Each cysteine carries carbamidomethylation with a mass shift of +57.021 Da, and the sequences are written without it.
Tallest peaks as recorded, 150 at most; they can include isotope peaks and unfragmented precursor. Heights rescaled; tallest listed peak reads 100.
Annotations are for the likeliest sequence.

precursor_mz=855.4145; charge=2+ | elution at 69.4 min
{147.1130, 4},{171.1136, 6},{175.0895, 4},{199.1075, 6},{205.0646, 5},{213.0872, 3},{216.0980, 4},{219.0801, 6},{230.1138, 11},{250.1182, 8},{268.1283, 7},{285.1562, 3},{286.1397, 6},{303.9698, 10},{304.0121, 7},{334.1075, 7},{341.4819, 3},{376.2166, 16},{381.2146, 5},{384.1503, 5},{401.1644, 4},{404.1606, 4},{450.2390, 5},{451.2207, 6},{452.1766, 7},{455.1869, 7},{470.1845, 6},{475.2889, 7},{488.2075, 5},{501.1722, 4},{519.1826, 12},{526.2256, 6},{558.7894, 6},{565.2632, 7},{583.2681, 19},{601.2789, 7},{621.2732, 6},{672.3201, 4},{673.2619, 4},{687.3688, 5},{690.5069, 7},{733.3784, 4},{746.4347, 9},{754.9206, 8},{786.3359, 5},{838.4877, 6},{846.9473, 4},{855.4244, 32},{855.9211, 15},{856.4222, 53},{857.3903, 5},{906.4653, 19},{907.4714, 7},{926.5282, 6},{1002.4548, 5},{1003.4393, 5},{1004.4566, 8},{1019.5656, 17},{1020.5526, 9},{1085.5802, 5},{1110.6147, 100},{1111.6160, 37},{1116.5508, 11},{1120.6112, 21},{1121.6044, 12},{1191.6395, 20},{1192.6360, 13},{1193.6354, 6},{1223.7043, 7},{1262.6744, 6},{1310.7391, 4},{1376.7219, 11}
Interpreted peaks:
147.1130 y1
376.2166 y4
475.2889 y5
746.4347 y8
906.4653 y9
1019.5656 y10
1120.6112 y11
1191.6395 y12
1262.6744 y13
1376.7219 y15
334.1075 b3
519.1826 b6
384.1503 b5-CH4SO
455.1869 b6-CH4SO
501.1722 b6-H2O
526.2256 b7-CH4SO
673.2619 b8-H2O
786.3359 b9-H2O
230.1138 internal SAA
907.4714 y9 M+1
1192.6360 y12 M+1
1193.6354 y12 M+2
Putative peptide: ADM[Oxidation]GGAATICSAIVSAAK, probability 0.99
Molecular formula: C69H120N20O26S2 | Precursor error: +1.2 ppm | Taxon: Bos taurus | Order not shown by the fragments: A1-M3, S11-I13, S15-A17
Another precursor seems to contribute: DSPTSLPSPVEVNLQK, charge 2, m/z 855.95; its peaks: b4 401.1644, b6 601.2789, y8 926.5282, y10 1110.6147, y11 1223.7043, y12 1310.7391

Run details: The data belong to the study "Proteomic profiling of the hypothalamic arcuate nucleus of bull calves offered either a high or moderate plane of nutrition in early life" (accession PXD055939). The sample was prepared from Bos taurus. Tissue homogenised with beads, protein extracted and digested with the PreOmics iST kit; peptides in 3% acetonitrile/0.1% formic acid analysed by label-free nanoLC-MS/MS on an M-Class UPLC coupled to a Q Exactive HF-X; MaxQuant/Andromeda search. Proteolytic enzyme: trypsin. Fragmentation was done with HCD.